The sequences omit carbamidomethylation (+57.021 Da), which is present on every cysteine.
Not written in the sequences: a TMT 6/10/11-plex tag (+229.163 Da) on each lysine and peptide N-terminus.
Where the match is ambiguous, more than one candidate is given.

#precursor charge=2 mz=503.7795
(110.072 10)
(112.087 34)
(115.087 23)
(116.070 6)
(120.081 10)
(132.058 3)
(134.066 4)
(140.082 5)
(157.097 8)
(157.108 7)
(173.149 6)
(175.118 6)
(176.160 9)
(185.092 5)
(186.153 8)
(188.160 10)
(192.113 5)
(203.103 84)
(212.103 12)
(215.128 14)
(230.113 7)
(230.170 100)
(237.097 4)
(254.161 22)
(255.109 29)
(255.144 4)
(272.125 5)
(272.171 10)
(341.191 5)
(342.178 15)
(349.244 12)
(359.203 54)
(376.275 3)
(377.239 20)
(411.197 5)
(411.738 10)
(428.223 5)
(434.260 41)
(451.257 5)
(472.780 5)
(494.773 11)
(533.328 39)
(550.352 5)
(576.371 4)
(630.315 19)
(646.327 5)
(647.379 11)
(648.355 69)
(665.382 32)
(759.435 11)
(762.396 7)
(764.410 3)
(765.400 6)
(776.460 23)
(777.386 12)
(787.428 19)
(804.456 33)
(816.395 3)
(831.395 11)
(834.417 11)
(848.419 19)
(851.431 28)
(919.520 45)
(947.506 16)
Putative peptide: FGVDRPS, probability 0.98
Elemental formula: C42[13C]4H72N11[15N]O13
Monoisotopic mass: 1005.5446 Da
Precursor mass error: -0.2 ppm
Share of listed intensity explained: 59%
Bond coverage: 6 of 6
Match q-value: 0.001
Annotated peaks: intact tag = 230.170, y2 = 203.103, b4 = 648.355, y3 = 359.203, b2 = 434.260, b3 = 533.328, imm R-NH3 = 112.087, b5 = 804.456, a5 = 776.460, RP internal = 254.161, b1 = 377.239, y6 = 630.315, b5-NH3 = 787.428, y3-NH3 = 342.178, a1 = 349.244, prec-H2O++ = 494.773, imm F = 120.081, GV internal = 157.097, b6++ = 451.257, y3-H2O = 341.191, GVD internal = 272.125, GVDR internal = 428.223, y2-H2O = 185.092

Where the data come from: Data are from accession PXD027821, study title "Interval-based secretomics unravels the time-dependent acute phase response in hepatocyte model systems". Sampled organism(s): Homo sapiens. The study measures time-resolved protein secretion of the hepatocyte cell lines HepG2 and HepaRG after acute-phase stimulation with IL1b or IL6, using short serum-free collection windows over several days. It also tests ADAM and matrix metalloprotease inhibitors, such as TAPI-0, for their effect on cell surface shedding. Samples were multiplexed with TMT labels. Recorded for this sample: material: secretome (cell culture supernatant). The digest was prepared with trypsin. Acquired on Q Exactive.